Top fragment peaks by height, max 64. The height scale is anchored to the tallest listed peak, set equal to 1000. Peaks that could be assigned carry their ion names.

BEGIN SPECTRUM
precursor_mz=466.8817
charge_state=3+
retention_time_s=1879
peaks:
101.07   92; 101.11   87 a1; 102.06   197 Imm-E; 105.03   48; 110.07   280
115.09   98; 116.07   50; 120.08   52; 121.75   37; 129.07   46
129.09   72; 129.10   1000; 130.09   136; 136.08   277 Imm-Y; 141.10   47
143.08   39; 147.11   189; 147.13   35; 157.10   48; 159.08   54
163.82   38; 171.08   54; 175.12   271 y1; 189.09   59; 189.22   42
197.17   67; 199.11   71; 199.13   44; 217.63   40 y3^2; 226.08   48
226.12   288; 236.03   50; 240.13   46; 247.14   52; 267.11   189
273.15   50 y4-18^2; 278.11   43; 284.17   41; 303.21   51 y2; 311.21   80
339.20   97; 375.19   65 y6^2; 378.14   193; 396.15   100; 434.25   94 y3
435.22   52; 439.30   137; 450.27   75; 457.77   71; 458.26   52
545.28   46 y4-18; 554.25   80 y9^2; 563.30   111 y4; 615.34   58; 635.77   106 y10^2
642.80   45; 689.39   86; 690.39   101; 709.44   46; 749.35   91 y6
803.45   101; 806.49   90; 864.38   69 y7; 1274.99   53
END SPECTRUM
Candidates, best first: {"KYNEDGEEMKR": "very high"}
Calculated mass: 1397.6245 Da
Bonds covered: 8 of 10
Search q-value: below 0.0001
Measured neutral mass: 1397.623 Da
Order taken from the database: N3-E4, G6-E7

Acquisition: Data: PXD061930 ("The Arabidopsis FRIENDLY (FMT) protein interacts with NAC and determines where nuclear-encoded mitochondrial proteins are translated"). The analysed material came from Arabidopsis thaliana. Sample conditions: material: seedlings; time: 8 days growth, 6 h biotin labelling; medium: liquid medium; extract: streptavidin-purified biotinylated proteins, on-bead trypsin digest. Enzyme used for proteolysis: trypsin. Instrument = Q Exactive Plus.